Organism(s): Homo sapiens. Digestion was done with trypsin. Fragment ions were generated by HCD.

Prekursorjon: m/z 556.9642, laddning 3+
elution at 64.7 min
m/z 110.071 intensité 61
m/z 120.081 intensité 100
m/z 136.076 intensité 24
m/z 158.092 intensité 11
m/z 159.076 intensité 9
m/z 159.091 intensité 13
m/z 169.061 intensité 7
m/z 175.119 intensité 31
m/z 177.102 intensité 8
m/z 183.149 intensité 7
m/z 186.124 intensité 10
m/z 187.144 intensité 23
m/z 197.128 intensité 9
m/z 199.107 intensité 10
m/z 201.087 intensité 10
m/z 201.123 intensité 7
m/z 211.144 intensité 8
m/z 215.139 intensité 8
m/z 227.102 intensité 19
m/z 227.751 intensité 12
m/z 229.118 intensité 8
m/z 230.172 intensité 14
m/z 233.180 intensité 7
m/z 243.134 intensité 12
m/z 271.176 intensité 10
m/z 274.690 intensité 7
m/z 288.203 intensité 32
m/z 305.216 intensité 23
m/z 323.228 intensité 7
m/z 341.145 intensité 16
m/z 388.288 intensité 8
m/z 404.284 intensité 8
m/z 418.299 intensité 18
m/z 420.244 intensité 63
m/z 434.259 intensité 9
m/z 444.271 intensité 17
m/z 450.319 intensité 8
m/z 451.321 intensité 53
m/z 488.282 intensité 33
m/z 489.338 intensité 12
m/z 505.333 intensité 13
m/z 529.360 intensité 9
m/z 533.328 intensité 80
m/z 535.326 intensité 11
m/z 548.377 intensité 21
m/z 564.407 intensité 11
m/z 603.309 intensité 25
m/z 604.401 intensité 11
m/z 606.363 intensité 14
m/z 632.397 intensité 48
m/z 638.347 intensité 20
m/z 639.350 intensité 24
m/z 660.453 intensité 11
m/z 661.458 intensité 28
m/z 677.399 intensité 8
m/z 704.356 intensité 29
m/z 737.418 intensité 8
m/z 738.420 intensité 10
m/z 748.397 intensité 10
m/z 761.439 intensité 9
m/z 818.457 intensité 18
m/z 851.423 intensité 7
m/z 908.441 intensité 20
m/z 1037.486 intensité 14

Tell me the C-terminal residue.
R (arginine).

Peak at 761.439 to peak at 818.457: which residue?
That is a gap of 57.018, so it matches glycine (G) (residue mass 57.021).

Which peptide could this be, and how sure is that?
(tmtpro)-DLVEGFTDAEIR - 0.99

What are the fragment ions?
175.12  y1 +R
288.20  y2 +I
488.28  y4 +AE
603.31  y5 +D
704.36  y6 +T
851.42  y7 +F
908.44  y8 +G
1037.49  y9 +E
420.24  b1 +(tmtpro)-D
533.33  b2 +L
632.40  b3 +V
761.44  b4 +E
818.46  b5 +G
158.09  y1-17
271.18  y2-17
505.33  a2
604.40  a3
201.09  AE internal
201.12  VE-28 internal
215.14  EI-28 internal
229.12  VE internal
243.13  EI internal
120.08  F immonium
305.22  tag ion

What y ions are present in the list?
y1, y2, y4, y5, y6, y7, y8 and y9.